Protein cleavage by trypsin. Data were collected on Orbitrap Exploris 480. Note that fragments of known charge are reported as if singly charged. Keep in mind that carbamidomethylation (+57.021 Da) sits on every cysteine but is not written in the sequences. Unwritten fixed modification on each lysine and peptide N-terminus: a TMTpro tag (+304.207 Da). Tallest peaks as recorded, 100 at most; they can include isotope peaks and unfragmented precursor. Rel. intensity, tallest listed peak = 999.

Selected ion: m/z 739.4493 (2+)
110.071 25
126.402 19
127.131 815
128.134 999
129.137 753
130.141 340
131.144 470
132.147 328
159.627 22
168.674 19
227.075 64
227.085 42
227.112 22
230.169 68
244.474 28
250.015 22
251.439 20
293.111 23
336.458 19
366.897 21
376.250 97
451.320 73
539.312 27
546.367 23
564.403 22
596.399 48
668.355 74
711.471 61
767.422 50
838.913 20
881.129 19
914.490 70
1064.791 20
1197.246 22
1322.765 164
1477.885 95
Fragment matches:
| m/z | ion |
|---|---|
| 451.320 | y1 +K |
| 564.403 | y2 +L |
| 711.471 | y3 +F |
| 376.250 | b1 +A |
| 539.312 | b2 +Y |
| 668.355 | b3 +E |
| 767.422 | b4 +V |
| 914.490 | b5 +F |
| 1477.885 | precursor |
| 127.131 | tag reporter |
| 128.134 | tag reporter |
| 129.137 | tag reporter |
| 130.141 | tag reporter |
| 131.144 | tag reporter |
| 132.147 | tag reporter |
Sequences that fit:
- AYEVFLK | 99%
Modified residues: only the fixed ones | Calculated monoisotopic mass: 1476.8837 Da | Error: +0.2 ppm | Explained intensity: 85% | Cleavages seen: 6 of 6 | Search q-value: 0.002 | Precursor neutral mass: 1476.884 Da | Residues the ladder does not order: none